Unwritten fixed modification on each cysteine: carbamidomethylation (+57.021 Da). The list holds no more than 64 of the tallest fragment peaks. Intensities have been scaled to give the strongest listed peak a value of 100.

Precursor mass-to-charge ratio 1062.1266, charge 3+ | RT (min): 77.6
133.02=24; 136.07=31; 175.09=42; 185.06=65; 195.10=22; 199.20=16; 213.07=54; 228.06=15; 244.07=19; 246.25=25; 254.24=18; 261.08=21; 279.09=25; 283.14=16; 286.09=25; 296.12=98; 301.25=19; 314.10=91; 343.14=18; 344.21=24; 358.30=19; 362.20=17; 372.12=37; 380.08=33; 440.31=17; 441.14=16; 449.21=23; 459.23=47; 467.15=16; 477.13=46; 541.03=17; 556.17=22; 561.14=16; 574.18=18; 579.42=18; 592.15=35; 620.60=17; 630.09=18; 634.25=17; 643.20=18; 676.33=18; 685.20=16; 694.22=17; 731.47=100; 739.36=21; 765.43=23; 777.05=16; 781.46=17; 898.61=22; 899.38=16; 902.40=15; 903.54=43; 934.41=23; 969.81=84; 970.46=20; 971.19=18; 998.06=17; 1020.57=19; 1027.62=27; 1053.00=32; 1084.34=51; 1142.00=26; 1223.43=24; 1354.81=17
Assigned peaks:
immonium Y: 136.07
y1: 175.09
a2: 185.06
b2-H2O: 195.10
b2: 213.07
a3: 286.09
b3-H2O: 296.12
b3: 314.10
a4: 449.21
b4-H2O: 459.23
b4: 477.13
b5-H2O: 574.18
b5: 592.15
y6: 731.47
b6: 739.36
b7: 902.40
y8: 903.54
y16++: 934.41
y17++: 969.81
y18++: 1027.62
y19++: 1084.34
y21++: 1223.43
y23++: 1354.81
Peptide call: DPTYDFYDNDAACRPYTSEGDGCILIR 0.99
Mods: only the fixed ones
Explained intensity: 55%
Neutral mass: 3183.358 Da
Order not shown by the fragments: D1-P2, A12-E19, G20-D21, G22-I26

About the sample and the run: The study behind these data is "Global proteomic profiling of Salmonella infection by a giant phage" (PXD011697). Sample from Salmonella phage SPN3US. Recorded for this sample: material: cells; medium: M9CA medium with glucose. Digest: trypsin. Note that the instrument was Orbitrap Fusion Lumos. MS2 resolution: low (0.5 m/z tolerance).